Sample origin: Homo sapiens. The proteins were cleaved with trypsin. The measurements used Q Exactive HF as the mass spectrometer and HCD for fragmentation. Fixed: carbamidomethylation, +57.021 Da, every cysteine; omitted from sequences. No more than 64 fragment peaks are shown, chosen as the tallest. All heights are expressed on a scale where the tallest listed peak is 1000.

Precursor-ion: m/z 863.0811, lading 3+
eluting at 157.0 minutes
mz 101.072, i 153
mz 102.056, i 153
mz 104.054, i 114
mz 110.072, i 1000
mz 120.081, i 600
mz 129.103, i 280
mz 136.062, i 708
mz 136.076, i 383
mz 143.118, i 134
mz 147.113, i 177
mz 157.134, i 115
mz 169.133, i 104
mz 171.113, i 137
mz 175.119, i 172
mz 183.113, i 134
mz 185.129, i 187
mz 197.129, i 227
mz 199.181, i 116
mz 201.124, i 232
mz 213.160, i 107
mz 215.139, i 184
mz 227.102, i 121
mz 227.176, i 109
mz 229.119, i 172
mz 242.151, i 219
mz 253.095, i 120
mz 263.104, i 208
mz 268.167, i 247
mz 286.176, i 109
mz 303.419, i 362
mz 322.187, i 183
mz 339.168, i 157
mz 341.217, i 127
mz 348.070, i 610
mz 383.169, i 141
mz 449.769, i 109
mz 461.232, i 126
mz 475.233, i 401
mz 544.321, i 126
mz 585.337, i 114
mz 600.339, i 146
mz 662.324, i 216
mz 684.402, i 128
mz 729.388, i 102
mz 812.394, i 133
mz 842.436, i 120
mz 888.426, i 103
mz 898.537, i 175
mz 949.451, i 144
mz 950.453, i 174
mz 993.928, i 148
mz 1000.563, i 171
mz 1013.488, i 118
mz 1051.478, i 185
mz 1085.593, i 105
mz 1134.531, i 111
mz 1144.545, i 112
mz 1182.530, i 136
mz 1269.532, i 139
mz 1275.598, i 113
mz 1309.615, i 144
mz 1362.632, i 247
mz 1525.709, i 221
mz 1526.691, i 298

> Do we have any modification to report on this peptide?
No, none to report.

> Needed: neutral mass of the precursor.
2586.221 Da [(m/z − 1.00728) × 3].

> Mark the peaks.
147.113 y1 +K, 544.321 y4 +FHI, 1144.545 y9, 1275.598 y10 +M, 1362.632 y11 +S, 1525.709 y12 +Y, 888.426 y14++ +HI, 185.129 b2 +IA, 322.187 b3 +H, 812.394 b7, 949.451 b8 +H, 475.233 b8++, 129.103 y1-H2O, 157.134 a2, 102.056 E immonium, 104.054 M immonium, 110.072 H immonium, 120.081 F immonium, 136.076 Y immonium, 950.453 b8 13C

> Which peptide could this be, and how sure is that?
* IAHDIFDHIYSMDENLEFHIK: 0.99

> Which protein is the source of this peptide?
Kinesin heavy chain isoform 5C (KIF5C, O60282), residues 112 to 132.

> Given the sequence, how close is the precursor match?
The theoretical m/z is 863.0810, which gives an error of +0.1 ppm.

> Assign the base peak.
At m/z 110.072 the ion is H immonium, which denotes the immonium ion of histidine.